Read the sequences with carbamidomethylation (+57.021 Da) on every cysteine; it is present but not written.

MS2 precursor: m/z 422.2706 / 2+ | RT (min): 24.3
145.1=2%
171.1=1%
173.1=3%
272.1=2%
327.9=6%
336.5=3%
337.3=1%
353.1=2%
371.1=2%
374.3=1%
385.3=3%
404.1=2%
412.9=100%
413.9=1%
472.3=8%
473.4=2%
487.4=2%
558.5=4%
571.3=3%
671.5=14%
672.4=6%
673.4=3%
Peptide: TALALGVAK (prob. 0.99)
Elemental formula: C38H70N10O11 | Precursor mass error: +4.8 ppm | Matched intensity: 78% | Bond coverage: 3 of 8 | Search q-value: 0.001 | Protein match: RuvB-like helicase (Tb04.2L9.390, Q581V4) | Protein positions: 80-88 | Residues the ladder does not order: T1-A2, L5-K9
Fragment assignments:
ion	m/z
y_5	487.4
y_6	558.5
y_7	671.5
y_7^2	336.5
b_2	173.1
prec-H2O^2	412.9
y_7 isotope	672.4

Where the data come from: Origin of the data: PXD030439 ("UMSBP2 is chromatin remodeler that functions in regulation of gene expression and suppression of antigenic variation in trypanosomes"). The sample was sourced from Trypanosoma brucei. Conditions of this sample: material: cell lysate; treatment: affinity pull-down with TbUMSBP2 bait; extract: high-salt eluate, SDS-PAGE gel band, tryptic digest. The protein sample was treated with trypsin for digestion. Acquisition details: instrument LTQ Orbitrap, fragmentation CID. Fragment masses are of low resolution, good to about 0.5 m/z.